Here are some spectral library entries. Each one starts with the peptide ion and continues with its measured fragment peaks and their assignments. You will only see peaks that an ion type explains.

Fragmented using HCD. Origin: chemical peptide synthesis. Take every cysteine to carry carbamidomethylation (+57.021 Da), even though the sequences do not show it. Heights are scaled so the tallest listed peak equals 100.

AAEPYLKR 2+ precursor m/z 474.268
115.0866 | 11 (a_2+)
143.0814 | 42 (b_2+)
175.1187 | 5 (y_1+)
201.0865 | 3 (internal-AE)
227.1024 | 2 (internal-EP)
244.1288 | 4 (a_3+)
272.1236 | 18 (b_3+)
303.2134 | 3 (y_2+)
338.7101 | 57 (y_5++)
394.2260 | 52 (y_6-H2O++)
403.2313 | 16 (y_6++)
416.2977 | 3 (y_3+)
438.7498 | 12 (y_7++)
465.2639 | 6 (precursor-H2O++)
579.3603 | 5 (y_4+)
645.3228 | 1 (b_6+)
676.4130 | 100 (y_5+)
787.4443 | 2 (y_6-H2O+)
805.4553 | 16 (y_6+)
876.4923 | 2 (y_7+)
Estimated probability: 0.99